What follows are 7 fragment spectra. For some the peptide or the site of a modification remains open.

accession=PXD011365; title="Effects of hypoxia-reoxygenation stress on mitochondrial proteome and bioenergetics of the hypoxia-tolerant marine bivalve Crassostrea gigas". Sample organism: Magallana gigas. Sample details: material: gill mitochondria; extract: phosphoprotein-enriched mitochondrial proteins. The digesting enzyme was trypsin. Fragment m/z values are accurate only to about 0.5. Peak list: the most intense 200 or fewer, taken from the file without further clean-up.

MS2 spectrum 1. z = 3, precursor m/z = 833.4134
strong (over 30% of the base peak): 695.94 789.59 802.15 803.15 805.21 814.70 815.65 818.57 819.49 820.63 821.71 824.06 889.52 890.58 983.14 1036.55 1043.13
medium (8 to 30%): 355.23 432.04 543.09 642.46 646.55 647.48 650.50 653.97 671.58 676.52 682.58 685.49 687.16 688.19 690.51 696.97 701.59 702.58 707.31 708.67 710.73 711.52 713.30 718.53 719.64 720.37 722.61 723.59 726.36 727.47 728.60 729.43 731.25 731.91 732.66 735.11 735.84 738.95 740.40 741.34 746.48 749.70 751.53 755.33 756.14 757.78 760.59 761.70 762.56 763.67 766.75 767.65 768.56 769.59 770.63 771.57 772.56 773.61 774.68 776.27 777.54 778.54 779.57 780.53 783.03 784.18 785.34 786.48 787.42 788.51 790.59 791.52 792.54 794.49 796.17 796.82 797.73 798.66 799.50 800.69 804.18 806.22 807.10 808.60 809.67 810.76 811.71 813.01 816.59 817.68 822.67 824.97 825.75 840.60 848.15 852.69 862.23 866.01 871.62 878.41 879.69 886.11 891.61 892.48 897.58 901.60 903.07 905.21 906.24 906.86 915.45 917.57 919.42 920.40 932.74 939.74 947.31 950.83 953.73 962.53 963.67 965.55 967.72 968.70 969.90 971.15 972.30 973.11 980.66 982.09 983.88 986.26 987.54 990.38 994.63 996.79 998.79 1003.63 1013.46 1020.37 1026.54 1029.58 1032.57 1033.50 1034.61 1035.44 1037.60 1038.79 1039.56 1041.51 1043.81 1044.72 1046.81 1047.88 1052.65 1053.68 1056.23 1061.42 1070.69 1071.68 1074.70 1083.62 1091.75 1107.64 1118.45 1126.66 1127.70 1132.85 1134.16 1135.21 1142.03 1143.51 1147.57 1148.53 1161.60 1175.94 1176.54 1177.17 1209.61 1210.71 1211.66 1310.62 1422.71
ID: no confident match
Precursor neutral mass: 2497.218 Da

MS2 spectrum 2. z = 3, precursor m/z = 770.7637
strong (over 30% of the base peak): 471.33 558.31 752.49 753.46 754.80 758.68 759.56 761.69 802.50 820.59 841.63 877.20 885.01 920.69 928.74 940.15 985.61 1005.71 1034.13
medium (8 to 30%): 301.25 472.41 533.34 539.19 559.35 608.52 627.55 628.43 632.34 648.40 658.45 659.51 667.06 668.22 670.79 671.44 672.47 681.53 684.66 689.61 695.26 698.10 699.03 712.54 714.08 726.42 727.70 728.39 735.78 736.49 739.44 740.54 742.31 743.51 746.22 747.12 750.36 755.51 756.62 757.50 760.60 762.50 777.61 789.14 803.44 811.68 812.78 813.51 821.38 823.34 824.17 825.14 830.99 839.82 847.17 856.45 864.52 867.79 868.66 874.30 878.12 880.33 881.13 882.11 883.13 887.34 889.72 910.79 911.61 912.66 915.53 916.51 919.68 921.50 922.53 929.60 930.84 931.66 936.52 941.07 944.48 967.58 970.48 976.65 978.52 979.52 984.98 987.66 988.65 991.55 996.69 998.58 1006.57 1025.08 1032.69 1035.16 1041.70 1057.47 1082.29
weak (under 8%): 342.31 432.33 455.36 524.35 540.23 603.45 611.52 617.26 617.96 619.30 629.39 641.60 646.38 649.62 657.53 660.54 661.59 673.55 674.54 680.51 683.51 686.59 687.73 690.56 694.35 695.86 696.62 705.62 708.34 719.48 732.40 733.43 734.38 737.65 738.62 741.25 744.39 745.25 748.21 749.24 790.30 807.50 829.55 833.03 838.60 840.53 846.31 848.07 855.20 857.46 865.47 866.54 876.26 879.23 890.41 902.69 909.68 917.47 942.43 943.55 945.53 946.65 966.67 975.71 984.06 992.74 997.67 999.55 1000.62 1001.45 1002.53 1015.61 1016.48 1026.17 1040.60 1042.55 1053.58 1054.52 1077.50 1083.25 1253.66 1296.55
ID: EVIISSGAVNSPQLLMLSGIGPK (high, 90%)
Precursor neutral mass: 2309.269 Da | Residues the ladder does not order: E1-V2, G7-A8, P12-L14, G19-I20, P22-K23
What each peak is: 301.25: y3; 471.33: y5; 558.31: y6; 671.44: y7; 802.50: y8; 915.53: y9; 627.55: y12²⁺; 777.61: y15²⁺; 841.63: y17²⁺; 885.01: y18²⁺; 928.74: y19²⁺; 984.98: y20²⁺; 1041.70: y21²⁺; 342.31: b3; 455.36: b4; 757.50: b8; 856.45: b9; 970.48: b10; 1057.47: b11; 754.80: b15²⁺; 820.59: b16²⁺; 877.20: b17²⁺; 920.69: b18²⁺; 1005.71: b20²⁺; 1034.13: b21²⁺; 739.44: b8-H2O; 940.15: b19-H2O²⁺; 472.41: y5 isotope; 559.35: y6 isotope; 672.47: y7 isotope; 803.44: y8 isotope; 857.46: b9 isotope; 916.51: y9 isotope

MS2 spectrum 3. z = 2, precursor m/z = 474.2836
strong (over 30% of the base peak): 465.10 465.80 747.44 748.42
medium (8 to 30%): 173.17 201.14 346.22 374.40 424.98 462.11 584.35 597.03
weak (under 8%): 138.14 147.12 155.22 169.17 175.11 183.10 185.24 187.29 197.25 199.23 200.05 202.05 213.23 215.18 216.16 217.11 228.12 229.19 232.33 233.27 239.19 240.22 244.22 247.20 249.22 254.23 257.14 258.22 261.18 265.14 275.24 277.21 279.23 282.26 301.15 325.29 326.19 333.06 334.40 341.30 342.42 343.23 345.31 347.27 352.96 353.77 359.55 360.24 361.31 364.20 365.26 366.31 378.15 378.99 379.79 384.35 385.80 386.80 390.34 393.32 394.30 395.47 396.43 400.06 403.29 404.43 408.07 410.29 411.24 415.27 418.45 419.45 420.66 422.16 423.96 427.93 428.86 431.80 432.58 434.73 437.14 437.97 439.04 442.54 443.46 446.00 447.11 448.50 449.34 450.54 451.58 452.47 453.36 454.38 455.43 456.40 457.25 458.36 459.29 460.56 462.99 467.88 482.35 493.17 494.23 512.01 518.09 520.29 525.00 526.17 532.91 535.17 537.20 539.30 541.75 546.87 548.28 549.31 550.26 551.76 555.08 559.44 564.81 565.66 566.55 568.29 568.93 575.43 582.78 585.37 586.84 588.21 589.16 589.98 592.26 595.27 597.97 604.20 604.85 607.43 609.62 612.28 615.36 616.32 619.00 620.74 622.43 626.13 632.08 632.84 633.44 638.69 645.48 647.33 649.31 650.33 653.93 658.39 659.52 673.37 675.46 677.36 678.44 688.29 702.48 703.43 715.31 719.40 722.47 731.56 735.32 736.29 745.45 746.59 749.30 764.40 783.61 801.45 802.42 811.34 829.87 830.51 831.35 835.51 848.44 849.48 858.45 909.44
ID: VTYLPVQK (moderate, 65%)
Precursor neutral mass: 946.553 Da
What each peak is: 275.24: y2; 584.35: y5; 747.44: y6; 848.44: y7; 424.98: y7²⁺; 201.14: b2; 364.20: b3; 801.45: b7; 257.14: y2-H2O; 258.22: y2-NH3; 346.22: b3-H2O; 173.17: a2; 374.40: y6²⁺ or y3; 465.10: parent-H2O²⁺; 365.26: b3 isotope; 585.37: y5 isotope; 748.42: y6 isotope; 802.42: b7 isotope; 849.48: y7 isotope

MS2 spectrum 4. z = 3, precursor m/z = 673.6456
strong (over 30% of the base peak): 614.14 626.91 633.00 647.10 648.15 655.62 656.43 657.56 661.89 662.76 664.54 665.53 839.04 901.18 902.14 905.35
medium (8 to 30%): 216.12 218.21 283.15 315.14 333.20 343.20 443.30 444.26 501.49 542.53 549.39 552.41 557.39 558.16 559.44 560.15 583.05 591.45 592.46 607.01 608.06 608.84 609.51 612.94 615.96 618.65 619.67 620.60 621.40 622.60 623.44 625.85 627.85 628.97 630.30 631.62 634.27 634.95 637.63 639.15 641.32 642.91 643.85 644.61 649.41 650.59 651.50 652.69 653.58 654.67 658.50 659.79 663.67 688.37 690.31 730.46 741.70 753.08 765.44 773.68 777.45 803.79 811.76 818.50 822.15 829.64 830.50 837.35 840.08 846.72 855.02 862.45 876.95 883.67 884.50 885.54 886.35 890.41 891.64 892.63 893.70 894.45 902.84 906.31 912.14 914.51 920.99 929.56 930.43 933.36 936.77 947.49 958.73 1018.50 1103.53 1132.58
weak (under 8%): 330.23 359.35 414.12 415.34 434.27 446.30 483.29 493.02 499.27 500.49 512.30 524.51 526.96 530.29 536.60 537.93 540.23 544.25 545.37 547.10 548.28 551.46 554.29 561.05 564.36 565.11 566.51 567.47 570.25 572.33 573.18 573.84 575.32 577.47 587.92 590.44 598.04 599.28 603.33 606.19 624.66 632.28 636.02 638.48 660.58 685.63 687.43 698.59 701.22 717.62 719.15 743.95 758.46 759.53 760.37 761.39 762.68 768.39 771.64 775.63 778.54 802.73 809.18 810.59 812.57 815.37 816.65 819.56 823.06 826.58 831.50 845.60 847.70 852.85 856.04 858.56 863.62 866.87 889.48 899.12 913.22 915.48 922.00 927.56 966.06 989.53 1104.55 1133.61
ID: not identified
Precursor neutral mass: 2017.915 Da

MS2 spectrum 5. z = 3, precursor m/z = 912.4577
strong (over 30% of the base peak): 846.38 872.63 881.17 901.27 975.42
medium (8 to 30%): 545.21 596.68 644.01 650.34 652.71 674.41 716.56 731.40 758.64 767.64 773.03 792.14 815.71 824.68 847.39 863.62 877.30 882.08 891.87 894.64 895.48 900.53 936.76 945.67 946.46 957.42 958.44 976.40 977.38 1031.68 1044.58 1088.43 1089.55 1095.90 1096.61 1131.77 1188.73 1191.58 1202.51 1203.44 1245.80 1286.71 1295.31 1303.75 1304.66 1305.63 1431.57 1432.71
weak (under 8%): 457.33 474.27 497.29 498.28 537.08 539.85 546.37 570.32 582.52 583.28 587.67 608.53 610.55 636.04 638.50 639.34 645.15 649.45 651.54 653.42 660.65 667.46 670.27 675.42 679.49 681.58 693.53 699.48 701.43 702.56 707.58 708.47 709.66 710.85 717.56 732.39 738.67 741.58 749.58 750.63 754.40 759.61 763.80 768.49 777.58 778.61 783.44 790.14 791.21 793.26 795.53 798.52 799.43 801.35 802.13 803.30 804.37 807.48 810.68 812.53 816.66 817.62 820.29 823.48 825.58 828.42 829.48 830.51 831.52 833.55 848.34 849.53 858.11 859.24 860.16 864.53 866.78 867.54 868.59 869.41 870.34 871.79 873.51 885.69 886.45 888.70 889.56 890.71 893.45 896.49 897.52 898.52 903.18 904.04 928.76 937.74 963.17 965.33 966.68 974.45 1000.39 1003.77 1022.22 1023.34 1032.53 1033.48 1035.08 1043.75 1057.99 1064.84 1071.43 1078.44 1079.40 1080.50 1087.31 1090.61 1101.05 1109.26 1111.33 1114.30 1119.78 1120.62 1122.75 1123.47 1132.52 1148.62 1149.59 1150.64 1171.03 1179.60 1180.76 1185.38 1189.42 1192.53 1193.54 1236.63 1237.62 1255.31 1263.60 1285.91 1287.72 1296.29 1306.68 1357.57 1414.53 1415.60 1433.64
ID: GHLDNISNNLLIGATNIENGEANNVK with an M+1 precursor (high, 90%)
Precursor neutral mass: 2734.351 Da (M+1 peak) | Residues the ladder does not order: G1-I6, S7-L11, G13-A14, N23-K26
What each peak is: 474.27: y4; 545.21: y5; 674.41: y6; 731.40: y7; 974.45: y9; 650.34: b6; 1191.58: b11; 1304.66: b12; 1432.71: b14; 767.64: b15²⁺; 824.68: b16²⁺; 881.17: b17²⁺; 945.67: b18²⁺; 1095.90: b21²⁺; 957.42: y9-NH3; 1286.71: b12-H2O; 758.64: b15-H2O²⁺; 546.37: y5 isotope; 732.39: y7 isotope; 1192.53: b11 isotope; 1305.63: b12 isotope; 1433.64: b14 isotope

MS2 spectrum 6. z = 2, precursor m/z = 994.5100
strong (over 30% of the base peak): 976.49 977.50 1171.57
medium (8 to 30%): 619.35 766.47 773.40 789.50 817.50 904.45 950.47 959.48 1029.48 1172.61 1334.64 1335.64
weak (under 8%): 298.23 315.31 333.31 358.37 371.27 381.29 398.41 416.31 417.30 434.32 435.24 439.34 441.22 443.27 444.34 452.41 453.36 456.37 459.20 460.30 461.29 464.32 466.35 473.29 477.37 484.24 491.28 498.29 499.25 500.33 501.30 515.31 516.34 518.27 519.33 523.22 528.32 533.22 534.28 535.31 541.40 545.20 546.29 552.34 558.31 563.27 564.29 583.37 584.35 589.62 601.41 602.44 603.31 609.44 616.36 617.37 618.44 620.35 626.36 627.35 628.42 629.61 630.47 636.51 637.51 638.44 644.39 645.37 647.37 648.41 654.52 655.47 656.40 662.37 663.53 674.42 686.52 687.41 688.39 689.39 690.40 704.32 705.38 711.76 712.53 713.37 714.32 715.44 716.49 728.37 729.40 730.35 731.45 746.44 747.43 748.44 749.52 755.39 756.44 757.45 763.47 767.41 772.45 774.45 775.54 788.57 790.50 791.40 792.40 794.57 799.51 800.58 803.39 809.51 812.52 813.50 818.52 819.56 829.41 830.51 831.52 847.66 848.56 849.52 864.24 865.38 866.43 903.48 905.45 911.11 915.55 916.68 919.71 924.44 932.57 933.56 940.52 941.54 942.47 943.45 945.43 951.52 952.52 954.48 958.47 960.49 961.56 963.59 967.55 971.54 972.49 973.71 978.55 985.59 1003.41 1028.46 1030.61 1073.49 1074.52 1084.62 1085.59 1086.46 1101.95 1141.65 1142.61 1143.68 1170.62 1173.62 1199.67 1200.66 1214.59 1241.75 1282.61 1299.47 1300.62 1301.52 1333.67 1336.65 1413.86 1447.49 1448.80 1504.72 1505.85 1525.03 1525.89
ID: unassigned
Precursor neutral mass: 1987.005 Da

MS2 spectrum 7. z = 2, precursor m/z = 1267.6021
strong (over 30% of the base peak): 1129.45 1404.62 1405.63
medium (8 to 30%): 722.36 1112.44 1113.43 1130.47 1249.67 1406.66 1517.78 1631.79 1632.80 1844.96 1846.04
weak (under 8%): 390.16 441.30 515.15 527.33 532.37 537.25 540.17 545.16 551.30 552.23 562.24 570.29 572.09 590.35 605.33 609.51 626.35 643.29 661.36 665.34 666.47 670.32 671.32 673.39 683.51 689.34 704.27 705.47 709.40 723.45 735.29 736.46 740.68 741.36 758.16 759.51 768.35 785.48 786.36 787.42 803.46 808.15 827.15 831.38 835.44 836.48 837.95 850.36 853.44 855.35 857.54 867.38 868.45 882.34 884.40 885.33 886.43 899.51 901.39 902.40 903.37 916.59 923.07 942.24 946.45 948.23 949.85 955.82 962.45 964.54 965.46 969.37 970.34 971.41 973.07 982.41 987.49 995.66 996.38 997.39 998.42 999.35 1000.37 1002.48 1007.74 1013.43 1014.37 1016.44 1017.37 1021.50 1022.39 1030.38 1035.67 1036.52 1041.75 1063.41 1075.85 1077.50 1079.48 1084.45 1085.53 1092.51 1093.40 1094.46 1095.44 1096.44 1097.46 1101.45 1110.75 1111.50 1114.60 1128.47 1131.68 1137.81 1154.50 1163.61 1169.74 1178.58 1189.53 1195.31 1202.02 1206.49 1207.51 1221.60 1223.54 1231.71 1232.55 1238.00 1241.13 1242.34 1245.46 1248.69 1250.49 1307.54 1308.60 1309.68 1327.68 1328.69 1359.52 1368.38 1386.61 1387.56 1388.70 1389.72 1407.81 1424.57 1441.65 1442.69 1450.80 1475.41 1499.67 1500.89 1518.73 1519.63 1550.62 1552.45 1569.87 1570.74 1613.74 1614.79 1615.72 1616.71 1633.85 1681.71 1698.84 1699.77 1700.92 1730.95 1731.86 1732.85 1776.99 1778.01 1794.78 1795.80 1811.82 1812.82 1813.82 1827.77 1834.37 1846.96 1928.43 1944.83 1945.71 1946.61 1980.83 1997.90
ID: no peptide assigned
Precursor neutral mass: 2533.190 Da